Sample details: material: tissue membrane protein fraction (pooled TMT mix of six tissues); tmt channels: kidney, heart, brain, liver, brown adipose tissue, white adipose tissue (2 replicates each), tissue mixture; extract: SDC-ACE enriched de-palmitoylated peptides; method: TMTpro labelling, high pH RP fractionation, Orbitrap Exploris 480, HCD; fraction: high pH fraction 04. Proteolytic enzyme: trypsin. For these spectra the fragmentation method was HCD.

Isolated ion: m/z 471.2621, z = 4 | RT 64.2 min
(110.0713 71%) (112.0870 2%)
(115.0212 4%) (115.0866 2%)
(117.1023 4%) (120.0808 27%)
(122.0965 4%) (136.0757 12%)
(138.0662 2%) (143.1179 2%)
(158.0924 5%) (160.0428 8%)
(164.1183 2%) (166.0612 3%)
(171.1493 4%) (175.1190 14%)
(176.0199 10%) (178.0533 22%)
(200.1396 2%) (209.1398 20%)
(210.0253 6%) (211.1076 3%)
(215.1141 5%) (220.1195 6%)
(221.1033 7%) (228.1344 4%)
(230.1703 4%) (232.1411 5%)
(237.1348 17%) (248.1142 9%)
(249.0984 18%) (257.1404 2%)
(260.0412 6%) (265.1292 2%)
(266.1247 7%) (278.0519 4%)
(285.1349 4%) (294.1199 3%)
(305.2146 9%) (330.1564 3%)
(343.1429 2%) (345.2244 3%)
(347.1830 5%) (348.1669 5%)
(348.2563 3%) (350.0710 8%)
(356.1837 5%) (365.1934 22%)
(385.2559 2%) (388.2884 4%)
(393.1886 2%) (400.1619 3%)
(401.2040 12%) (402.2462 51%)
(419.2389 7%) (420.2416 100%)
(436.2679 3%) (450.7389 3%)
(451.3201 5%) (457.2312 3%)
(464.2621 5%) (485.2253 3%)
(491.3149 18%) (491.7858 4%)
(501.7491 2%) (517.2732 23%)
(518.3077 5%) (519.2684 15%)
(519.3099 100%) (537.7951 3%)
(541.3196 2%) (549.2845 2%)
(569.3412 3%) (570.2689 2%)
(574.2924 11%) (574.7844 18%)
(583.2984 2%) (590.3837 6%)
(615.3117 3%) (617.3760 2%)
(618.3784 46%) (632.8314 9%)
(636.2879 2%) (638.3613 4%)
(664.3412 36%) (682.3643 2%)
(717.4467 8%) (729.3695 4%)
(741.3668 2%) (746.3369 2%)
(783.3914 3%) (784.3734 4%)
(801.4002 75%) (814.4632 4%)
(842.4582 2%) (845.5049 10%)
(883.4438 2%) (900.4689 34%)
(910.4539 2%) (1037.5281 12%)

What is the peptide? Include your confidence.
[TMTpro]-DVVVQHVHFDGLGR
How sure: 99%
Other possibilities: -

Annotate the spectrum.
175.1190	y1
232.1411	y2
345.2244	y3
402.2462	y4
517.2732	y5
664.3412	y6
801.4002	y7
401.2040	y7^2
900.4689	y8
450.7389	y8^2
1037.5281	y9
519.2684	y9^2
583.2984	y10^2
632.8314	y11^2
682.3643	y12^2
420.2416	b1
519.3099	b2
618.3784	b3
717.4467	b4
845.5049	b5
491.7858	b6^2
541.3196	b7^2
158.0924	y1-NH3
215.1141	y2-NH3
783.3914	y7-H2O
784.3734	y7-NH3
883.4438	y8-NH3
574.2924	y10-H2O^2
574.7844	y10-NH3^2
491.3149	a2
590.3837	a3
200.1396	internal VQ-CO
209.1398	internal HV-CO
228.1344	internal VQ
237.1348	internal HV
257.1404	internal HF-CO
266.1247	internal QH
285.1349	internal HF
365.1934	internal VQH
400.1619	internal HFD
464.2621	internal VVQH
110.0713	imm. H
112.0870	imm. R-NH3
120.0808	imm. F
305.2146	tag ion

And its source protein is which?
Sorting and assembly machinery component 50 homolog (Samm50, Q8BGH2, Mus musculus), residues 44 to 57.

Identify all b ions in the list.
b1, b2, b3, b4, b5, b6 and b7.